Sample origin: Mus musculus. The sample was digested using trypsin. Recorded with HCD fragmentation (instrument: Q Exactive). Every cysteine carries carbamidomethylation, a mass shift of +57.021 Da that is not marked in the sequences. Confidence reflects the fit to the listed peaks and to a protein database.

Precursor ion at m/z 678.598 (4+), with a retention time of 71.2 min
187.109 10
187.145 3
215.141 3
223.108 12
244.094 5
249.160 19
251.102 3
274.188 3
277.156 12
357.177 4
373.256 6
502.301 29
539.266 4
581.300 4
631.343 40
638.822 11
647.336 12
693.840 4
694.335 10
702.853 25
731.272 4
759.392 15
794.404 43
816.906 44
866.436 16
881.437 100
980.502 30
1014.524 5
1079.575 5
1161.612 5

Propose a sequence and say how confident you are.
YLAK(+114.04)HSSIFDQLDVVSYEEVVR
Est. probability: 99%

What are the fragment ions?
VS internal: 187.109
SY-28 internal: 223.108
DQ internal: 244.094
a2: 249.160
SY internal: 251.102
y2: 274.188
b2: 277.156
DQL internal: 357.177
y3: 373.256
y4: 502.301
b9^2+: 581.300
y5: 631.343
b10^2+: 638.822
b11-18^2+: 693.840
b11-17^2+: 694.335
b11^2+: 702.853
b12^2+: 759.392
y6: 794.404
b13^2+: 816.906
b14^2+: 866.436
y7: 881.437
y8: 980.502
b8: 1014.524
y9: 1079.575
b9: 1161.612

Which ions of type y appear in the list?
y2, y3, y4, y5, y6, y7, y8 and y9.

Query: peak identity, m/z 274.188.
That peak, m/z 274.188, is y2: the last 2 residues (VR), charge 1+.

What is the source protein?
55 kDa erythrocyte membrane protein (Mpp1, P70290), residues 255 to 276.